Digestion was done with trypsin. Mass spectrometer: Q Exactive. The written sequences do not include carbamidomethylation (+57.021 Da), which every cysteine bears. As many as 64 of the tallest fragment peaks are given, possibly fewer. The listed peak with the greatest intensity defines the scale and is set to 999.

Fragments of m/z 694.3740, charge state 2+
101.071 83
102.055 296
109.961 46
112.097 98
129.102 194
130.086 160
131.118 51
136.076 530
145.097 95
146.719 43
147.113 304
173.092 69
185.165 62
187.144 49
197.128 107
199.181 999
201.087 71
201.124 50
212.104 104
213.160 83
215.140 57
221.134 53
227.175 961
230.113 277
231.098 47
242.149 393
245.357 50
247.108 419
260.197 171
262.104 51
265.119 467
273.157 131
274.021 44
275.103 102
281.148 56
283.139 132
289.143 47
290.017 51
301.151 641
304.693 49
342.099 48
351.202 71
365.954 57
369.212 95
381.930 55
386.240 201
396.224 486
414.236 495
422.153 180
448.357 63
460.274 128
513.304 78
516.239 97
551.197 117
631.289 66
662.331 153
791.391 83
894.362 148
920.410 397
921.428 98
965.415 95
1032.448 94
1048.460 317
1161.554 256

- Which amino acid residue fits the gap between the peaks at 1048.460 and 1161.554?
  Delta = 113.094; match: leucine or isoleucine (L/I) (residue mass 113.084).

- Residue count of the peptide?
  Residue count: 12.

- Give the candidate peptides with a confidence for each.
  ILIQEESDAELK
ID confidence: 0.99

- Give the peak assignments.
  Q immonium = 101.071, E immonium = 102.055, y1-H2O = 129.102, y1-NH3 = 130.086, y1 = 147.113, a2 = 199.181, b2 = 227.175, y2 = 260.197, y4 = 460.274, y9-NH3(2+) = 516.239, y6 = 662.331, y7 = 791.391, y8 = 920.410, y9 = 1048.460, y10 = 1161.554